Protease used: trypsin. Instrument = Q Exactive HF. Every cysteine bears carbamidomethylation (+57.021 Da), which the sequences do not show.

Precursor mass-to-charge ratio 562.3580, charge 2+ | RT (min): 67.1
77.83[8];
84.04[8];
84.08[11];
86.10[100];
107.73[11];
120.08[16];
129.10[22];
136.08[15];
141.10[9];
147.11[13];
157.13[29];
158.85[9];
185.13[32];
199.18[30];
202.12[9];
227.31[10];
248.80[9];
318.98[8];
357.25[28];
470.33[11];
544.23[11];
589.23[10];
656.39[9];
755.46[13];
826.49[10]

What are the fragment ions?
  147.11 y1
  357.25 y3
  470.33 y4
  656.39 y6
  755.46 y7
  826.49 y8
  185.13 b2
  129.10 y1-H2O
  157.13 a2
  84.08 immonium K-NH3
  86.10 immonium L/I

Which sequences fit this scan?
{"LALAVADIPIK": "confident"}